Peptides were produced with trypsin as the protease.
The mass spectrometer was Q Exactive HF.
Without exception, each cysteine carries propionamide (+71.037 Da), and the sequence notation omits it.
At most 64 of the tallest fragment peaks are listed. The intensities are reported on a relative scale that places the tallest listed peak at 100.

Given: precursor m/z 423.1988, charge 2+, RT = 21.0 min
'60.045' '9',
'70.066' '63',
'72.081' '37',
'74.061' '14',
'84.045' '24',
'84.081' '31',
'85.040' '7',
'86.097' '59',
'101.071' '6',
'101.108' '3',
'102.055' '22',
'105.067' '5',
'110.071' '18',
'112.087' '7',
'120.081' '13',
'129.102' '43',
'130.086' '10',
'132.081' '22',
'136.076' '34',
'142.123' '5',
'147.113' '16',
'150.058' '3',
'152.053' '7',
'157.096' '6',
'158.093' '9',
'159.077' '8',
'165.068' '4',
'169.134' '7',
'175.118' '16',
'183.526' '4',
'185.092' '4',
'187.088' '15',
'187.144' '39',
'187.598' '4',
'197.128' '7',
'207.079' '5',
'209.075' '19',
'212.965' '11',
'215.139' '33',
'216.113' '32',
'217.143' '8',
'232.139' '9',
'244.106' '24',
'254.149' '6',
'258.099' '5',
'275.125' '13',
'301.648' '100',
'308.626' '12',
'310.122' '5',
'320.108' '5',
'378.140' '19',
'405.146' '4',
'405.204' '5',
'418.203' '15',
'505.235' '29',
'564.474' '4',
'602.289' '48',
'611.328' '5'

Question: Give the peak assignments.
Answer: 175.12 y1 | 232.14 y2 | 418.20 y4 | 505.24 y5 | 602.29 y6 | 301.65 y6 2+ | 244.11 b2 | 158.09 y1-NH3 | 216.11 a2 | 60.05 immonium S | 70.07 immonium P | 84.05 immonium E-H2O | 102.06 immonium E | 112.09 immonium R-NH3

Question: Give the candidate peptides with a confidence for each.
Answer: GWPSGEGR 0.98